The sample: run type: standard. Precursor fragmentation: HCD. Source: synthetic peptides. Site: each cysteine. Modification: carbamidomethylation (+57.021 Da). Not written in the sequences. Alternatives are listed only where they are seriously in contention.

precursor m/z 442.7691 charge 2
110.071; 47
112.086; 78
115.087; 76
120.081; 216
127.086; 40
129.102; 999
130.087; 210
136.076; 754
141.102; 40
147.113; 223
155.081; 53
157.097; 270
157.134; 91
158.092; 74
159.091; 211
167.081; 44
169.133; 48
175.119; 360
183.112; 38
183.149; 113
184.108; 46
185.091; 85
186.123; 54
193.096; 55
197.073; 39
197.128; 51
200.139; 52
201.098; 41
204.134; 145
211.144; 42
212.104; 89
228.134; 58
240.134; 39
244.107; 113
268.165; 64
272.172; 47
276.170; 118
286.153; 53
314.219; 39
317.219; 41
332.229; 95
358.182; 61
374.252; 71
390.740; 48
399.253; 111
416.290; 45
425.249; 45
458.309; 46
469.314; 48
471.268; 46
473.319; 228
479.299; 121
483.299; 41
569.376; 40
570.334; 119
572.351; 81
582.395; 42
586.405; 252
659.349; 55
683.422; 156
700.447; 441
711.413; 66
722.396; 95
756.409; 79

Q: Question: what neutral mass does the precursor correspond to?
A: From (m/z − 1.00728) × 2 we get 883.524 Da.

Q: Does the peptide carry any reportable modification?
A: No reportable modification.

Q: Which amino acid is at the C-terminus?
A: That is lysine (K).

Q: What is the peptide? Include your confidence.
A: SPNLVRAK - very strong, 99%

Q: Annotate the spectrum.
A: 112.086 -> imm(R-NH3); 129.102 -> y1-H2O; 130.087 -> y1-NH3; 147.113 -> y1; 157.097 -> a2; 167.081 -> b2-H2O; 185.091 -> b2; 200.139 -> y2-H2O; 374.252 -> y3; 390.740 -> y7-NH3^2+; 399.253 -> y7^2+; 473.319 -> y4; 569.376 -> y5-NH3; 586.405 -> y5; 683.422 -> y6-NH3; 700.447 -> y6